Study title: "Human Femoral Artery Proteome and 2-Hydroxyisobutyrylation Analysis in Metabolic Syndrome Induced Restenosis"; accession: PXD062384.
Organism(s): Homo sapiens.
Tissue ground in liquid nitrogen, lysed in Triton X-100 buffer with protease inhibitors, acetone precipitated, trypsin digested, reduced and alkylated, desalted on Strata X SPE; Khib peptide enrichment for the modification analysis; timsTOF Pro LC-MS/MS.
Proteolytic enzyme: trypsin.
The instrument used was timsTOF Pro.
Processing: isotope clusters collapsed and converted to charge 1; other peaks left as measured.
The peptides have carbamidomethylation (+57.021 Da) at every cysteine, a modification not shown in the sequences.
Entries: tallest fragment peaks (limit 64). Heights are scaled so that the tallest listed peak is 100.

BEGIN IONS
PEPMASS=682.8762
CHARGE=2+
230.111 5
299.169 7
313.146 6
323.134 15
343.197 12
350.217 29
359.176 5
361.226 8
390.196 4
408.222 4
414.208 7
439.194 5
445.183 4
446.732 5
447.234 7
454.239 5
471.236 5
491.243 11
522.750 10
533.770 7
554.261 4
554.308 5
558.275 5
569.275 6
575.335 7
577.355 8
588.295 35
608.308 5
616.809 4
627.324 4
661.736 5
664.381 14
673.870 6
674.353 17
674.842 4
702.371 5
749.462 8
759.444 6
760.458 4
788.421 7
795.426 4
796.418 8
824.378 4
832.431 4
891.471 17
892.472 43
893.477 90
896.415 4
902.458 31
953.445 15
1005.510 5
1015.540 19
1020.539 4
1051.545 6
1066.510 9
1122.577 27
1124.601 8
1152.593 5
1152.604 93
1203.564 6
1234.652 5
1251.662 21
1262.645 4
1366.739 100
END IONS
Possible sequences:
1. IVHINSIPTNEK (90%)
Modified residues: none
Molecular formula: C60H101N17O19
Monoisotopic mass: 1363.7460 Da
Precursor mass error: -5.9 ppm
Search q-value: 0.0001
Protein: Synaptopodin-2 (SYNPO2, Q9UMS6)
Protein positions: 238-249
Order not shown by the fragments: N10-K12
Assigned peaks:
350.217,b3
390.196,y3
491.243,y4
577.355,b5
588.295,y5
664.381,b6
673.870,precursor-H2O²⁺
759.444,b7-H2O
788.421,y7
902.458,y8
1015.540,y9
1152.604,y10
1234.652,y11-NH3
1251.662,y11